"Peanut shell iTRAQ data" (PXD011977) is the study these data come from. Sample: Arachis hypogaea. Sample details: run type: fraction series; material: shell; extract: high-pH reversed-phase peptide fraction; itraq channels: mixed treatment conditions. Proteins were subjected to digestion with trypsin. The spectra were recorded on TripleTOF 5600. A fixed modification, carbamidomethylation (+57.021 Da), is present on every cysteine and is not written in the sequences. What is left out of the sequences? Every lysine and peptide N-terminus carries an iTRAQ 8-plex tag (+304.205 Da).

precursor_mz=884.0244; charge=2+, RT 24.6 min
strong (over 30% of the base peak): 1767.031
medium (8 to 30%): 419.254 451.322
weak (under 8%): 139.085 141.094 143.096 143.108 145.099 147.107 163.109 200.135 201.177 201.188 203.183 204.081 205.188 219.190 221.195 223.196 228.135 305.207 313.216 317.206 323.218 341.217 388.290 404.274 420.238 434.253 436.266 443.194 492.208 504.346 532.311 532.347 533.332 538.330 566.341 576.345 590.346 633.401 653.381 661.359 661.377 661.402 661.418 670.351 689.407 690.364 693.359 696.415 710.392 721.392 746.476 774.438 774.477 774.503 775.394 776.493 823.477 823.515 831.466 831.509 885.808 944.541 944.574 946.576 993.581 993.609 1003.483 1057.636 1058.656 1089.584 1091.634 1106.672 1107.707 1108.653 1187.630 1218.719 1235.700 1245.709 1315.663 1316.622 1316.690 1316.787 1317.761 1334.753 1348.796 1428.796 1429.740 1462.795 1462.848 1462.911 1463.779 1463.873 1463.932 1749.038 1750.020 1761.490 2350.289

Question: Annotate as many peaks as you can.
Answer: 451.322 y1; 566.341 y2; 653.381 y3; 710.392 y4; 823.477 y5; 993.581 y7; 1106.672 y8; 1235.700 y9; 1348.796 y10; 419.254 b1; 532.347 b2; 661.377 b3; 774.477 b4; 944.574 b6; 1057.636 b7; 693.359 y4-NH3; 504.346 a2; 1767.031 parent; 341.217 internal GIIG

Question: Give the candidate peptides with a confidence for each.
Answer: NIEIGIIGSDK [0.99]

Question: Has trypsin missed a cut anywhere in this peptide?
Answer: Zero.

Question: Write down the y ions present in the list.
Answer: y1, y2, y3, y4, y5, y7, y8, y9 and y10.

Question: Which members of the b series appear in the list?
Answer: b1, b2, b3, b4, b6 and b7.